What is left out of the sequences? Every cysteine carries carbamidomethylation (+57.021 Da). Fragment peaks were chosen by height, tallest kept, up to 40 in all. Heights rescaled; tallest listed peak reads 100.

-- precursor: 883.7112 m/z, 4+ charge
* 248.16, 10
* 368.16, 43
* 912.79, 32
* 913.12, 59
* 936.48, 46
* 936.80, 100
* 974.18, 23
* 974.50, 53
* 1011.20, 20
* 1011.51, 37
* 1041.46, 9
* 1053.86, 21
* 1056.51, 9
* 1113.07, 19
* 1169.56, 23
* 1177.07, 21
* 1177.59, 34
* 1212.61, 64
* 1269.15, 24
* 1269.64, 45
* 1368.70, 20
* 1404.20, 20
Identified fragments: 248.16 -> y2 +TK | 1041.46 -> y8 | 1169.56 -> y9 +K | 1177.07 -> y20 2+ | 1212.61 -> y21 2+ +A | 1269.15 -> y22 2+ +L | 1368.70 -> y24 2+ +AQ | 912.79 -> y24 3+ | 1404.20 -> y25 2+ +A | 936.48 -> y25 3+ | 974.18 -> y26 3+ +L | 913.12 -> y24 3+ iso1 | 936.80 -> y25 3+ iso1
Top hit: LLEQQLAAQLAELEALKNDSALKQEMEFETK
Est. probability: 90%
Elemental formula: C154H255N39O53S; Mass error: -0.6 ppm; Explained intensity: 62%; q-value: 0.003; Protein: Transcriptional regulator (PP_0017, Q88RW2); Species: Pseudomonas putida; Precursor neutral mass: 3530.816 Da; Residues whose order the peaks leave open: L1-Q5, A8-Q9, E12-L22, Q24-E29, T30-K31

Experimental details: The sample was taken from Pseudomonas putida KT2440. Proteolysis was carried out with trypsin. The measurements were made on LTQ Orbitrap XL.